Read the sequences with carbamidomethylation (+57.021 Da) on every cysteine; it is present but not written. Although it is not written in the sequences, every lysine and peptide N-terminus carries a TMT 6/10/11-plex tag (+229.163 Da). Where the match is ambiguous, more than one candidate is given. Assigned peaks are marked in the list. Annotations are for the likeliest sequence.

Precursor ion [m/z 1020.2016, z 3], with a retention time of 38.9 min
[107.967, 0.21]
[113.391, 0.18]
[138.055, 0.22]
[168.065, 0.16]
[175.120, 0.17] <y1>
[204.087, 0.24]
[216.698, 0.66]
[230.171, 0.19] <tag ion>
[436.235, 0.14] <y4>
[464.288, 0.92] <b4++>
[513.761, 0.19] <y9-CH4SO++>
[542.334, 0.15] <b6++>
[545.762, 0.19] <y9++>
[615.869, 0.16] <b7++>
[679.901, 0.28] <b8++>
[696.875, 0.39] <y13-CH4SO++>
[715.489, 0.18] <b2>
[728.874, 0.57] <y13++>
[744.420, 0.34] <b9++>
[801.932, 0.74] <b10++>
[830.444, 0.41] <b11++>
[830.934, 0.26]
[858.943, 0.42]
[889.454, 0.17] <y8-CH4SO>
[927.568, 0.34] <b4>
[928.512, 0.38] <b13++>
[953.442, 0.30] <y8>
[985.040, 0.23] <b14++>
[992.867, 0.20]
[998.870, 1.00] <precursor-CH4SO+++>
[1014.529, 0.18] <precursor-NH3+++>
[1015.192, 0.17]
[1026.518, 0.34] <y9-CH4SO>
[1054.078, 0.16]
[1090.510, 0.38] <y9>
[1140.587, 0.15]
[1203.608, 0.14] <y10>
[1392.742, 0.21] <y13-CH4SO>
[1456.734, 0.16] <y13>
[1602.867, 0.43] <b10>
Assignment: QKPDGVFQEDGPVIHQEM[Oxidation]IGGFR [almost certain, 99%]
Elemental formula: C130[13C]8H214N34[15N]2O40S
Monoisotopic mass: 3057.5748 Da
Intensity explained: 76%
Measured neutral mass: 3057.583 Da
Order taken from the database: Q1-K2, P3-D4, G5-V6, P12-V13, Q16-I19, G20-F22

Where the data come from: The origin of the sample is Rattus norvegicus. Protein cleavage by trypsin. The peptide ions were fragmented by HCD; the mass spectrometer was Q Exactive HF.